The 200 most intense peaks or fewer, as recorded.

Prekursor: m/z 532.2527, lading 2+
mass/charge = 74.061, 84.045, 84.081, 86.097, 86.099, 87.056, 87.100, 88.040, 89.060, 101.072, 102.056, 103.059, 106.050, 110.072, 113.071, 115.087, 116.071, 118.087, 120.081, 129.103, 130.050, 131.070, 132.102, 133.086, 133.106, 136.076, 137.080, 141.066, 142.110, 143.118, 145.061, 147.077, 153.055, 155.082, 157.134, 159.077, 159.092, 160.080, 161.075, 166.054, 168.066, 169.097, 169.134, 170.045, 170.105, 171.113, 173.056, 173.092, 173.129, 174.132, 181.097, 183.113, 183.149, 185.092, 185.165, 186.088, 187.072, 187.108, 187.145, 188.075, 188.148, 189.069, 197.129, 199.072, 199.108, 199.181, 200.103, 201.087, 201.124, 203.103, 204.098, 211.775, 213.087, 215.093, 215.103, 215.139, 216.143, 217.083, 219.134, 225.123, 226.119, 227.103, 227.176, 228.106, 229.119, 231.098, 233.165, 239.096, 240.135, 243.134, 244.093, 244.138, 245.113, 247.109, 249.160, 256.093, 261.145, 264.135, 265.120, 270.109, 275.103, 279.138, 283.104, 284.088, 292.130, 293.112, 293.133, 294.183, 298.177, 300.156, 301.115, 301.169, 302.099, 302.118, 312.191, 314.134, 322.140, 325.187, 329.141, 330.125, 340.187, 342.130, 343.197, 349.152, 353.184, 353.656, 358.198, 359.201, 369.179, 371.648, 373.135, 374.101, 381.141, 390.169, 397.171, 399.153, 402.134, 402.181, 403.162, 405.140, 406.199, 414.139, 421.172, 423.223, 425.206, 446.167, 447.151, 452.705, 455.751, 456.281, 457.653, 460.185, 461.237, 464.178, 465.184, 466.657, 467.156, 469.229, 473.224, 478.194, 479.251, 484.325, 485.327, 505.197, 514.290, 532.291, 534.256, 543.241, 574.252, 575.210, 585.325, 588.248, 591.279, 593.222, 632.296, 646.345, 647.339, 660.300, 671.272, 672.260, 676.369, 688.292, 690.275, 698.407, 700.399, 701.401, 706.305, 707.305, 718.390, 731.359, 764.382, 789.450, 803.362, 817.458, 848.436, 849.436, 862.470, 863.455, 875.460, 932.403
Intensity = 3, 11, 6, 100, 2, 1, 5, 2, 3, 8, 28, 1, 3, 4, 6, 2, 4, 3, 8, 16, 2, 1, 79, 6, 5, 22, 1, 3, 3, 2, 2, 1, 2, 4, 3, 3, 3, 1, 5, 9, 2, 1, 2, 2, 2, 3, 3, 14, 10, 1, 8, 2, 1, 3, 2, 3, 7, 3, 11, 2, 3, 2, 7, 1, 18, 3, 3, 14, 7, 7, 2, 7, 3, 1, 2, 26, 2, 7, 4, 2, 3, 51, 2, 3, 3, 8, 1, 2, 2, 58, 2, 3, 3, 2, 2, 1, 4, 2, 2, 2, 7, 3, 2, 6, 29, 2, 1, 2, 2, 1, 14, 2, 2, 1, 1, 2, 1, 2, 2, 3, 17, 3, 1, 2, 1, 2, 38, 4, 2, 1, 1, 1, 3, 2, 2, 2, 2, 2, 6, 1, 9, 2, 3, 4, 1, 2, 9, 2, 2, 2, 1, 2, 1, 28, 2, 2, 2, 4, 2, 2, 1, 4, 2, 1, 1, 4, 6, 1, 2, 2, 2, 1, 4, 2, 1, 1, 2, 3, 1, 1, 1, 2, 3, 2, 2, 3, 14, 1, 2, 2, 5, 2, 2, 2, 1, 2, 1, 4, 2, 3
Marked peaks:
| m/z | ion |
|---|---|
| 132.102 | y1 |
| 261.145 | y2 |
| 358.198 | y3 |
| 473.224 | y4 |
| 243.134 | b2 |
| 406.199 | b3 |
| 534.256 | b4 |
| 591.279 | b5 |
| 706.305 | b6 |
| 803.362 | b7 |
| 932.403 | b8 |
| 340.187 | y3-H2O |
| 225.123 | b2-H2O |
| 574.252 | b5-NH3 |
| 688.292 | b6-H2O |
| 215.139 | a2 |
| 145.061 | GD-CO internal |
| 173.056 | GD internal |
| 185.092 | DP-CO internal |
| 186.088 | QG internal |
| 199.108 | PE-CO internal |
| 213.087 | DP internal |
| 227.103 | PE internal |
| 264.135 | YQ-CO internal |
| 265.120 | EY-CO internal |
| 270.109 | GDP internal |
| 275.103 | EY-H2O internal |
| 292.130 | YQ internal |
| 293.112 | EY internal |
| 301.115 | QGD internal |
| 342.130 | DPE internal |
| 349.152 | YQG internal |
| 399.153 | GDPE internal |
| 403.162 | EYQ-H2O internal |
| 421.172 | EYQ internal |
| 464.178 | YQGD internal |
| 478.194 | EYQG internal |
| 84.045 | E-H2O immonium |
| 86.097 | L/I immonium |
| 88.040 | D immonium |
| 101.072 | Q immonium |
| 102.056 | E immonium |
| 136.076 | Y immonium |
| 87.100 | L/I immonium 13C |
| 103.059 | E immonium 13C |
| 133.106 | y1 13C |
| 137.080 | Y immonium 13C |
| 216.143 | a2 13C |
| 228.106 | PE internal 13C |
| 244.138 | b2 13C |
| 293.133 | YQ internal 13C |
| 302.118 | QGD internal 13C |
| 359.201 | y3 13C |
| 465.184 | YQGD internal 13C |
| 707.305 | b6 13C |
Interpretation: IEYQGDPEL
Match probability: 99%
Formula: C47H70N10O18 | Theoretical neutral mass: 1062.4870 Da | Precursor mass error: +3.7 ppm | Explained intensity: 60% | Backbone bonds with an ion: 7 of 8 | From protein: Sphingomyelin phosphodiesterase 4 (SMPD4, Q9NXE4) | Species: Homo sapiens | Neutral mass: 1062.491 Da | Order not shown by the fragments: I1-E2

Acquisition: The origin of the sample is Homo sapiens. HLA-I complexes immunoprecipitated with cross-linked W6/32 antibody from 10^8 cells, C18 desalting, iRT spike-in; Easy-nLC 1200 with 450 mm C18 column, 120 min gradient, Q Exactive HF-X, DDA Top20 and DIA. Take into account that no protease digestion was applied to these peptides. Fragmentation used: HCD.